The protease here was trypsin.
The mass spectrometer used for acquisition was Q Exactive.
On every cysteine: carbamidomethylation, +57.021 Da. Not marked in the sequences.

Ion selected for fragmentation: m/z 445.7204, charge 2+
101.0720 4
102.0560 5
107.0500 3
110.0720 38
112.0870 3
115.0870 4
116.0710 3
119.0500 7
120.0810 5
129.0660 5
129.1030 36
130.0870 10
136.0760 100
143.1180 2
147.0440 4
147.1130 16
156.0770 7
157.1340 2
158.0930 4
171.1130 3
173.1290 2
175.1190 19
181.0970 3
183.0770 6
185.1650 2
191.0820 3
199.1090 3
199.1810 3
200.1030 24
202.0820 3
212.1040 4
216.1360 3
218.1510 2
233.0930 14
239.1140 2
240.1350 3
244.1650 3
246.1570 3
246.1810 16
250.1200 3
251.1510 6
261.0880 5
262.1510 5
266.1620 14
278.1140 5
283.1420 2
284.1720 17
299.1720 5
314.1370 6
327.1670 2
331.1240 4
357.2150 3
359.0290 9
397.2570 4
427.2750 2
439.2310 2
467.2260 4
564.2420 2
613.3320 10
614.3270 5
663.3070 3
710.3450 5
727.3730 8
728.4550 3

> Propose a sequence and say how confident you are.
YNSEIHK
P(correct): 0.98
Could also be: none

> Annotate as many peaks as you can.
{"102.06": "imm E", "110.07": "imm H", "129.10": "y1-H2O", "130.09": "y1-NH3", "136.08": "imm Y", "147.11": "y1", "202.08": "int. NS", "250.12": "a2", "251.15": "int. IH", "261.09": "b2-NH3", "266.16": "y2-H2O", "278.11": "b2", "284.17": "y2", "331.12": "int. NSE", "397.26": "y3", "467.23": "int. SEIH", "613.33": "y5", "710.35": "y6-NH3", "727.37": "y6"}